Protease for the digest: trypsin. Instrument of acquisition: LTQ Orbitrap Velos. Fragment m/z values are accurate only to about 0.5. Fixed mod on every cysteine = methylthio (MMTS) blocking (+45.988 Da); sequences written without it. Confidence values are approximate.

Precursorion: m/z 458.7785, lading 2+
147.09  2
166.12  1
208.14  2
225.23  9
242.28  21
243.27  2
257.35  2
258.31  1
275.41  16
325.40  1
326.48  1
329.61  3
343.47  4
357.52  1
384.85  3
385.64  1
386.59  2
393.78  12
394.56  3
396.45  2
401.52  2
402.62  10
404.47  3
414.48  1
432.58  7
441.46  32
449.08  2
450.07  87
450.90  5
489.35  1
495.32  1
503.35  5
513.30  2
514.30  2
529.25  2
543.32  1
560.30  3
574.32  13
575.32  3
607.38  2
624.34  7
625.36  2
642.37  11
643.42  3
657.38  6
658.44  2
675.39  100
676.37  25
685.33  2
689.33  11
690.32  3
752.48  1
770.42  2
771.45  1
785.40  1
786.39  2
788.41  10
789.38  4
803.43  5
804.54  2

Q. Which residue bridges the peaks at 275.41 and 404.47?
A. The gap amounts to 129.06; the matching residue is glutamate (E) at residue mass 129.04.

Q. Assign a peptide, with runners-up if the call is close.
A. IQTAVEKK
P(correct): 0.99

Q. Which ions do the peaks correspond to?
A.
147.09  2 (y1)
166.12  1 (?)
208.14  2 (?)
225.23  9 (b2-NH3)
242.28  21 (b2)
243.27  2 (?)
257.35  2 (?)
258.31  1 (?)
275.41  16 (y2)
325.40  1 (?)
326.48  1 (?)
329.61  3 (?)
343.47  4 (?)
357.52  1 (?)
384.85  3 (?)
385.64  1 (?)
386.59  2 (?)
393.78  12 (?)
394.56  3 (?)
396.45  2 (?)
401.52  2 (?)
402.62  10 (y7 2+)
404.47  3 (y3)
414.48  1 (?)
432.58  7 (?)
441.46  32 (?)
449.08  2 (?)
450.07  87 (precursor-H2O 2+)
450.90  5 (?)
489.35  1 (?)
495.32  1 (?)
503.35  5 (y4)
513.30  2 (b5)
514.30  2 (?)
529.25  2 (?)
543.32  1 (?)
560.30  3 (?)
574.32  13 (y5)
575.32  3 (y5 13C)
607.38  2 (?)
624.34  7 (b6-H2O)
625.36  2 (?)
642.37  11 (b6)
643.42  3 (b6 13C)
657.38  6 (y6-H2O)
658.44  2 (?)
675.39  100 (y6)
676.37  25 (y6 13C)
685.33  2 (?)
689.33  11 (?)
690.32  3 (?)
752.48  1 (?)
770.42  2 (b7)
771.45  1 (b7 13C)
785.40  1 (?)
786.39  2 (?)
788.41  10 (?)
789.38  4 (?)
803.43  5 (y7)
804.54  2 (y7 13C)

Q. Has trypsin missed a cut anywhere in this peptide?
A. Yes, 1: after K7.

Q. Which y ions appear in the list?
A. y1, y2, y3, y4, y5, y6 and y7.

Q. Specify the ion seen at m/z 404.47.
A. The peak at m/z 404.47 is the ion y3, which here means the last 3 residues (EKK), charge 1+.

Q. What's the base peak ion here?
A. The peak at m/z 675.39 is the ion y6, which here means the last 6 residues (TAVEKK), charge 1+.